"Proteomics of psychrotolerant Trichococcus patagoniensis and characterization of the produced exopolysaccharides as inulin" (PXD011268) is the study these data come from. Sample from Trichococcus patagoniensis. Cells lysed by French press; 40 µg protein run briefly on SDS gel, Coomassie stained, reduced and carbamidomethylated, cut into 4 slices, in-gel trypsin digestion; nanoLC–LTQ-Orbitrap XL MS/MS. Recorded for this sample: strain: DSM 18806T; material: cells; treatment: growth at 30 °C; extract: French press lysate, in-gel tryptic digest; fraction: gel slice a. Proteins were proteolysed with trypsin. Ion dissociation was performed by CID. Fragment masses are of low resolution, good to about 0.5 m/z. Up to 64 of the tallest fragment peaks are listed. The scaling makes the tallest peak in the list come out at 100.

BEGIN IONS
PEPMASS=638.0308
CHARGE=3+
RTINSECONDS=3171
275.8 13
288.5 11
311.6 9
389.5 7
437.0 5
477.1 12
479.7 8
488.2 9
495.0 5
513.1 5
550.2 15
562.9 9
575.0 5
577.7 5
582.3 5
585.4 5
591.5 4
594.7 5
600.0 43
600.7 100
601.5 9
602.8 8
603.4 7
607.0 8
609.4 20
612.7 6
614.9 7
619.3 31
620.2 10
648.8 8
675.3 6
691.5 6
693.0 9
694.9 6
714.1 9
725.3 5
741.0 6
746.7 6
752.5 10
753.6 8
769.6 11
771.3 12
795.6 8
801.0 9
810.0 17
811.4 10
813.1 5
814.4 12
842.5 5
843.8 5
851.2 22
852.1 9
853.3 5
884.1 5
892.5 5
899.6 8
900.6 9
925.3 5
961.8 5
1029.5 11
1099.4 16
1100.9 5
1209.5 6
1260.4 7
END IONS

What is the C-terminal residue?
K = lysine.

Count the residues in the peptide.
Its length is 19 residues.

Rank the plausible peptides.
IPYGVIAVAAGEGVHALFK (high, 99%)

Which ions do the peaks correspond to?
- y7, 771.3
- y9++, 479.7
- y11, 1099.4
- y11++, 550.2
- y17++, 851.2
- y18+++, 600.7
- b17++, 810.0
- b17-H2O++, 801.0
- y12++ or b13++, 600.0
- y6 or b7, 714.1

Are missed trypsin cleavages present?
Missed cleavages: none.

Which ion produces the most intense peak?
Assignment for m/z 600.7: y18+++, i.e. the last 18 residues (PYGVIAVAAGEGVHALFK), charge 3+.